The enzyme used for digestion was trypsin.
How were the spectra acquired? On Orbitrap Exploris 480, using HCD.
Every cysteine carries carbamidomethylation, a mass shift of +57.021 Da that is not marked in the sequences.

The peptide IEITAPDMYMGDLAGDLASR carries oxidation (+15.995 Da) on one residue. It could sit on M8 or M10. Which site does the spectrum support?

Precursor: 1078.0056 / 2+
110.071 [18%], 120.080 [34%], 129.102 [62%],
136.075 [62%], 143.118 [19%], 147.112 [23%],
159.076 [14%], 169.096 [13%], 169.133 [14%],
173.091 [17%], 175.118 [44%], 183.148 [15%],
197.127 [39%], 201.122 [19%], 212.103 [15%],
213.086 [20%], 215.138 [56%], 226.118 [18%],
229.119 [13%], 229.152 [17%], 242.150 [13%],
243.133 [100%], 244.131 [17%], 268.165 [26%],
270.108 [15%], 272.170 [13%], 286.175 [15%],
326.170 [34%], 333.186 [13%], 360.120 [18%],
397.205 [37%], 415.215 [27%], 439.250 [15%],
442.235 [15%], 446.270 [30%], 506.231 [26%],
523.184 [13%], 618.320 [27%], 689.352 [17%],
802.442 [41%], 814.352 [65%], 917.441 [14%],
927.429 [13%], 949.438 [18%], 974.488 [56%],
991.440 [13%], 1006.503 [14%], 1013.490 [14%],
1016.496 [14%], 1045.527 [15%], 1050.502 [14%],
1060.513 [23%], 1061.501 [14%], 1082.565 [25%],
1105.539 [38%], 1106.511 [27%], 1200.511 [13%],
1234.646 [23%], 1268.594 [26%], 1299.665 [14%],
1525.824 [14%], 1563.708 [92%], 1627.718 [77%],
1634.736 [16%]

b9 at 1050.502, y11 at 1105.539 and y12 at 1268.594: consistent with M8, not with M10. The site turns out to be M8: IEITAPDM[Oxidation]YMGDLAGDLASR.

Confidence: almost certain
Ions assigned: 136.075 is imm(Y); 159.076 is internal AS; 169.096 is internal AP; 173.091 is internal TA; 175.118 is y1; 201.122 is internal DL-CO; 213.086 is internal PD; 215.138 is a2; 229.119 is internal DL; 242.150 is internal LAG; 243.133 is b2; 268.165 is internal ITA-H2O; 286.175 is internal ITA; 333.186 is y3; 360.120 is internal PDM[Oxidation]; 415.215 is internal EITA; 439.250 is b4-H2O; 446.270 is y4; 523.184 is internal PDM[Oxidation]Y; 618.320 is y6; 689.352 is y7; 802.442 is y8; 814.352 is y15++; 974.488 is y10; 1050.502 is b9; 1105.539 is y11; 1268.594 is y12; 1563.708 is y15-CH4SO; 1627.718 is y15; 1634.736 is y16-CH4SO